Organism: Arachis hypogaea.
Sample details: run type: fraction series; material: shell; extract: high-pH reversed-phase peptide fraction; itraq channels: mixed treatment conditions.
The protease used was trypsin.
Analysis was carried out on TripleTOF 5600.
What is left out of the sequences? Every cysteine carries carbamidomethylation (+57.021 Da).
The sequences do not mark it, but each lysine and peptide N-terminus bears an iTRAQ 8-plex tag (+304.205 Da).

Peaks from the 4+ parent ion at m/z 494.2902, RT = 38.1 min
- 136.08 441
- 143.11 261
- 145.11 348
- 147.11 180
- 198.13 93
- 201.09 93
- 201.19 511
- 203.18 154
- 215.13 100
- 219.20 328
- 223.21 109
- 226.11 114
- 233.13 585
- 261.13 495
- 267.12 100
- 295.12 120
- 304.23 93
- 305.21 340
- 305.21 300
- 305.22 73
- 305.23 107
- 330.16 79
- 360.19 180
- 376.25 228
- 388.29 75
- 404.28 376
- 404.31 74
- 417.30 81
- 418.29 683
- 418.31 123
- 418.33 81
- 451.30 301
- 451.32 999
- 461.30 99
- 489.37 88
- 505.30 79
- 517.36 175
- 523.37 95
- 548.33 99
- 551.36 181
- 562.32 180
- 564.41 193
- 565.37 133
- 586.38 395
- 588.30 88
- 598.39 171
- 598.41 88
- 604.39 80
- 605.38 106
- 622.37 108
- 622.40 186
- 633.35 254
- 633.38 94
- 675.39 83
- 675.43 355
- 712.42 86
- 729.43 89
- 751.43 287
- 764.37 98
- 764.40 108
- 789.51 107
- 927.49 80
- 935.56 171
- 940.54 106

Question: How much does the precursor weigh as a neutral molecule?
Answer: 1973.132 Da, found by subtracting 1.00728 from the m/z and multiplying the difference by 4.

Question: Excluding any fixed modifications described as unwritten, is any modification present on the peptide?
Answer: Negative.

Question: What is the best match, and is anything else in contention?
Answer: LVSAPYVLDFNK
Confidence: fairly confident

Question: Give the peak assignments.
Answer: 136.08 Y immonium, 305.21 cleaved tag, 418.29 b1, 451.32 y1, 489.37 a2, 517.36 b2, 548.33 y2-NH3, 586.38 b3-H2O, 588.30 int PYVLD, 604.39 b3, 675.43 b4, 712.42 y3, 935.56 b6, 940.54 y5